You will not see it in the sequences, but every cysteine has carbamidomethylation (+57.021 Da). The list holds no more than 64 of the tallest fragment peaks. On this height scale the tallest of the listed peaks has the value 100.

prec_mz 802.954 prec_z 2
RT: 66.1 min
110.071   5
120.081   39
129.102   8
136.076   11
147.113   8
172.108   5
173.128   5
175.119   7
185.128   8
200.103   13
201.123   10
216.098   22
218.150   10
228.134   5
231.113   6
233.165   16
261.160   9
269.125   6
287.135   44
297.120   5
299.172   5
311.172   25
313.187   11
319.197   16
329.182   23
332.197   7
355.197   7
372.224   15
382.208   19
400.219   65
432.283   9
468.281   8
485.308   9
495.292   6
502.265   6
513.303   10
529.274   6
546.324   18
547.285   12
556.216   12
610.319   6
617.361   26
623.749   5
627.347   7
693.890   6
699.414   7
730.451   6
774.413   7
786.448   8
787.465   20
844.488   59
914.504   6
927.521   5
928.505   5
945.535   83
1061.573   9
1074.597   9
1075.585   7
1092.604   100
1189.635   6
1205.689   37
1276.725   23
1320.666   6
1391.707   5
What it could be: {"ISQALFTGGIANLTAK": 0.99}
Formula: C72H121N19O22 | Calculated mass: 1603.8934 Da | Share of listed intensity explained: 84% | Bonds covered: 14 of 15 | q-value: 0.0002 | Neutral mass: 1603.893 Da | Order not shown by the fragments: I1-S2
Fragment matches: imm F (120.081), y1-H2O (129.102), y1 (147.113), int QA-CO (172.108), a2 (173.128), int AL (185.128), int QA (200.103), b2 (201.123), int SQ (216.098), y2 (218.150), int NL (228.134), int LF-CO (233.165), int LF (261.160), int SQA-H2O (269.125), int SQA (287.135), int IAN (299.172), b3-H2O (311.172), int QAL (313.187), y3 (319.197), b3 (329.182), int ALF (332.197), a4 (372.224), b4-H2O (382.208), b4 (400.219), y4 (432.283), a5 (485.308), b5-H2O (495.292), b5 (513.303), y5 (546.324), y6 (617.361), y14-H2O²⁺ (693.890), y7 (730.451), y8 (787.465), y9 (844.488), y10-H2O (927.521), y10-NH3 (928.505), y10 (945.535), y11-H2O (1074.597), y11-NH3 (1075.585), y11 (1092.604), y12 (1205.689), y13 (1276.725)

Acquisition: Protease used: trypsin. The mass spectrometer used was Orbitrap Exploris 480, with HCD as the fragmentation method.